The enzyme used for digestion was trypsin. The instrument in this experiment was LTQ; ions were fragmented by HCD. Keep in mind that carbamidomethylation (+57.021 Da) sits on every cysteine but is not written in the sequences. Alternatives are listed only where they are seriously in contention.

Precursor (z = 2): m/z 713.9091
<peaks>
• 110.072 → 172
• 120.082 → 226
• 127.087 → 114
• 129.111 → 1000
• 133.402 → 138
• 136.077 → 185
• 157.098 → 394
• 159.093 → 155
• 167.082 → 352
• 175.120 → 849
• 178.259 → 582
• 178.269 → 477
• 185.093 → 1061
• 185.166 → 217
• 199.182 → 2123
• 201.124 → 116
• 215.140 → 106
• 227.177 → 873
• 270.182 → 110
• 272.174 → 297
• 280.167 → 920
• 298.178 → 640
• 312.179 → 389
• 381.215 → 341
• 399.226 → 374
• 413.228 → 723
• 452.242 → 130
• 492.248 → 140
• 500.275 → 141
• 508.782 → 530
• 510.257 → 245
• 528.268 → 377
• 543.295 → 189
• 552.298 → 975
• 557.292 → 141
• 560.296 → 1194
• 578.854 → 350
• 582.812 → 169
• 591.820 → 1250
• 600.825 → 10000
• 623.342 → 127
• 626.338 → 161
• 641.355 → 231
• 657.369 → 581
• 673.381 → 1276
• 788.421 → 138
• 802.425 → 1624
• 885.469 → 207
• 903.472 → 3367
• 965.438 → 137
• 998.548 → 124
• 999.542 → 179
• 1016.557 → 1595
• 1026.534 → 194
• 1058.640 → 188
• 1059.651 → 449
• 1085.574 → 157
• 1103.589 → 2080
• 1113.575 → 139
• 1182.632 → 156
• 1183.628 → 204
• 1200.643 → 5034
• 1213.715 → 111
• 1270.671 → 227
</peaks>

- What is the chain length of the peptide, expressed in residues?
  A total of 12 residues.

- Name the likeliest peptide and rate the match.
  LLPSLTELFTHR
ID confidence: almost certain

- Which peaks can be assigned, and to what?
  imm. H: 110.07
imm. F: 120.08
internal PS-CO: 157.10
internal PS-H2O: 167.08
y1: 175.12
internal PS: 185.09
a2: 199.18
internal SL: 201.12
internal LT: 215.14
b2: 227.18
internal LPS-H2O: 280.17
internal LPS: 298.18
y2: 312.18
internal PSLT: 399.23
y3: 413.23
y7 2+: 452.24
y8 2+: 508.78
internal PSLTE: 528.27
y9-H2O 2+: 543.30
y9 2+: 552.30
y4: 560.30
y10-H2O 2+: 591.82
y10 2+: 600.83
internal PSLTEL: 641.36
y11 2+: 657.37
y5: 673.38
y6: 802.43
y7-H2O: 885.47
y7: 903.47
y8-H2O: 998.55
y8: 1016.56
y9-H2O: 1085.57
y9: 1103.59
y10-H2O: 1182.63
y10-H2O iso1: 1183.63
y10: 1200.64

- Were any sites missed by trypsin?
  No, none.

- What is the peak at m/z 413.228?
  That's y3 at m/z 413.228, in other words the last 3 residues (THR), charge 1+.